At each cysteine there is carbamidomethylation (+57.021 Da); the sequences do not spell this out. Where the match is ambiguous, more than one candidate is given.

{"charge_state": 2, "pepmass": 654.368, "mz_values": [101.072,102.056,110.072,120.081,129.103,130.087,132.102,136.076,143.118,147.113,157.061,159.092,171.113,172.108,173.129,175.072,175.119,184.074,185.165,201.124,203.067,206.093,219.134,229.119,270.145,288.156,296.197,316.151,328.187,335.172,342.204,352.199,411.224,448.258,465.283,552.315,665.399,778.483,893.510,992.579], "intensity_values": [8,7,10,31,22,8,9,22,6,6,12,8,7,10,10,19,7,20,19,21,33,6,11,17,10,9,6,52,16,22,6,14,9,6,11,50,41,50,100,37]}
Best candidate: SDLVDLLSLYR(+14.02)
Estimated probability: 0.80
Also possible: something unlisted, 0.20
Peaks accounted for:
* 136.076 = immonium Y
* 172.108 = y1-NH3
* 173.129 = internal LS-CO
* 175.072 = a2
* 201.124 = internal LS
* 203.067 = b2
* 229.119 = internal DL
* 288.156 = a3
* 316.151 = b3
* 328.187 = internal DLV
* 335.172 = y2-NH3
* 342.204 = internal DLL
* 352.199 = y2
* 448.258 = y3-NH3
* 465.283 = y3
* 552.315 = y4
* 665.399 = y5
* 778.483 = y6
* 893.510 = y7
* 992.579 = y8

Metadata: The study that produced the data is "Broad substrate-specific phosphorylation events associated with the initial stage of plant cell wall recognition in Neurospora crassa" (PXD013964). The biological material was derived from Neurospora crassa. The digestion used trypsin. Measured on Q Exactive.